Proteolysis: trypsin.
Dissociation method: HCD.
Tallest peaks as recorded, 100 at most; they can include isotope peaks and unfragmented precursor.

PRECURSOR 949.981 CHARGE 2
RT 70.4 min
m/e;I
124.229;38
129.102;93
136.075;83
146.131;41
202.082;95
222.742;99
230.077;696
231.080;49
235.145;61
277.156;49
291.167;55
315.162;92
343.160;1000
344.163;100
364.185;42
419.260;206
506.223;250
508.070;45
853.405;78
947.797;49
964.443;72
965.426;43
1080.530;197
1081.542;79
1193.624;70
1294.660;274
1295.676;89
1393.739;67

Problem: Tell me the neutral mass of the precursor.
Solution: The m/z less the proton mass (1.00728), all multiplied by 2, is 1897.947 Da.

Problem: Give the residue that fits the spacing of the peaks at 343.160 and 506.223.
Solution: That is a gap of 163.063, so it matches tyrosine (Y) (residue mass 163.063).

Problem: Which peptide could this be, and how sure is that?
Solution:
1. NDIYVTLVQGDFDKGSK, very strong

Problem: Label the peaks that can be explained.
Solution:
343.160: b3+
230.077: b2+
1294.660: y12+
506.223: b4+
419.260: y4+
1080.530: y10+
344.163: b3+ 13C
202.082: a2+
129.102: y1-H2O+
315.162: a3+
136.075: Imm-Y
1081.542: y10+ 13C
853.405: y8+
964.443: y9-NH3+
1193.624: y11+
1393.739: y13+
291.167: y3+
231.080: b2+ 13C
277.156: int IY
364.185: int YVT